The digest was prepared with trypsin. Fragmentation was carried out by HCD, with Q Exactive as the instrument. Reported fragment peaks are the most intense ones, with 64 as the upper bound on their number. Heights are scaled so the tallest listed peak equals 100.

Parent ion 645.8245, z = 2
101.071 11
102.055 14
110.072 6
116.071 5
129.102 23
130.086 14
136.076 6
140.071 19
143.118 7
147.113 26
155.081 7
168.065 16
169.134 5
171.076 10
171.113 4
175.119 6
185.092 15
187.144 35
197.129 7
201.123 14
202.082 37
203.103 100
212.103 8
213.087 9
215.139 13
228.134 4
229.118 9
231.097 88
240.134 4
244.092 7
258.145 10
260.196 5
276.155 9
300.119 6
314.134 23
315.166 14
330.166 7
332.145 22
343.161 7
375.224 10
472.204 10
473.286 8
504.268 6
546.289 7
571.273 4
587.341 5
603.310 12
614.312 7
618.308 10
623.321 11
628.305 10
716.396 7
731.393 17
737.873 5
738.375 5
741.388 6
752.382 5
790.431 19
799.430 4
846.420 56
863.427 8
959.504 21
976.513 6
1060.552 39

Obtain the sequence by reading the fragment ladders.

Precursor m/z 645.8245, charge 2+, neutral mass 1289.634 Da.

y ions in order from the C-terminus, measured from water plus a proton (19.018):
y1 147.113: +128.095 = K
y2 276.155: +129.042 = E
y3 375.224: +99.069 = V
y4 504.268: +129.044 = E
y5 618.308: +114.040 = N
y6 731.393: +113.085 = L/I
y7 846.420: +115.027 = D
y8 959.504: +113.084 = L/I
y9 1060.552: +101.048 = T
What is left from the last y ion to MH+: 230.09 = a gap, perhaps E + T, or M + V

b ions read from the N-terminal end; the starting point is a proton (1.007):
b2 231.097: +230.090 = a gap, perhaps E + T, or M + V
b3 332.145: +101.048 = T

So far the sequence reads (230.090 Da)TLDLNEVEK, with masses in place of the unread parts. Any L could be I.

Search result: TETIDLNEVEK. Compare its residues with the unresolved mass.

TE weighs 230.090, for the gap of 230.090.
Its calculated mass is 1289.635 Da, and the precursor gives 1289.634.

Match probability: 99%
Assigned peaks:
102.055 immonium E
129.102 y(1)-H2O
130.086 y(1)-NH3
147.113 y(1)
187.144 int(TI-CO)
197.129 int(TI-H2O)
201.123 int(ID-CO)
203.103 a(2)
213.087 b(2)-H2O
215.139 int(TI)
228.134 int(LN)
229.118 int(ID)
231.097 b(2)
244.092 int(NE)
258.145 y(2)-H2O
276.155 y(2)
314.134 b(3)-H2O
330.166 int(TID)
332.145 b(3)
343.161 int(DLN)
375.224 y(3)
472.204 int(DLNE)
504.268 y(4)
618.308 y(5)
731.393 y(6)
846.420 y(7)
959.504 y(8)
1060.552 y(9)